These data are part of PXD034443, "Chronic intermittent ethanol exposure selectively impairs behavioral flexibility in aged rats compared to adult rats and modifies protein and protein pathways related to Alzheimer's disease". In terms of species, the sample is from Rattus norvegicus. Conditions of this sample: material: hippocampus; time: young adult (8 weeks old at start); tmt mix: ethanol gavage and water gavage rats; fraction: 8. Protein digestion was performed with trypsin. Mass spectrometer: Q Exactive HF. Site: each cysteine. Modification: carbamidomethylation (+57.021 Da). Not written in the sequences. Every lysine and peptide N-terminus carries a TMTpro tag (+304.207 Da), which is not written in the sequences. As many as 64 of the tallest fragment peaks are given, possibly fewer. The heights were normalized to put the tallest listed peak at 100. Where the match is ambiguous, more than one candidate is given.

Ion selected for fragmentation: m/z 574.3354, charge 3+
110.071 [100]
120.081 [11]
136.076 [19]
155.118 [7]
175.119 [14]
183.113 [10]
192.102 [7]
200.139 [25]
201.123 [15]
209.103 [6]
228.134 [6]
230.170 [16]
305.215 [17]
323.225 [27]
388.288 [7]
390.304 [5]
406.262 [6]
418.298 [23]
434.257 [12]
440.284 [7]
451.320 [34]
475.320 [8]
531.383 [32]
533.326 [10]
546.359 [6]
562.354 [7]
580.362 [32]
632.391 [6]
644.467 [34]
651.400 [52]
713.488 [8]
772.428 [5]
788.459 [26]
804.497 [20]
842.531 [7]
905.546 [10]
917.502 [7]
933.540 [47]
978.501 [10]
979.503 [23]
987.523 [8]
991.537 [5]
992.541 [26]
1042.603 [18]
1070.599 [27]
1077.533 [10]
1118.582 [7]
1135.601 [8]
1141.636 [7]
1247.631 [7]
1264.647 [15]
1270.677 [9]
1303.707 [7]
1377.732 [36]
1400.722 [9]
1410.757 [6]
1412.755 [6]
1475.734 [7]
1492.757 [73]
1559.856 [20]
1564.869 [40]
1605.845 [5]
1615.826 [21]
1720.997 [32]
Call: LLLCEHAEK, probability 99%
Modifications: only the fixed ones | Elemental formula: C64[13C]14H131N15[15N]4O21S | Calculated mass: 1719.9839 Da | Error: +0.3 ppm | Intensity explained: 50% | Bond coverage: 8 of 8 | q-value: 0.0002 | Measured neutral mass: 1719.984 Da | Residues the ladder does not order: none
Fragment assignments:
| m/z | ion |
|---|---|
| 110.071 | Imm-H |
| 209.103 | internal-HA |
| 305.215 | tag ion |
| 390.304 | a1 |
| 418.298 | b1 |
| 451.320 | y1 |
| 531.383 | b2 |
| 562.354 | y2-H2O |
| 580.362 | y2 |
| 644.467 | b3 |
| 651.400 | y3 |
| 788.459 | y4 |
| 804.497 | b4 |
| 905.546 | a5 |
| 917.502 | y5 |
| 933.540 | b5 |
| 1042.603 | a6 |
| 1070.599 | b6 |
| 1077.533 | y6 |
| 1141.636 | b7 |
| 1270.677 | b8 |
| 1303.707 | y8 |
| 1720.997 | precursor |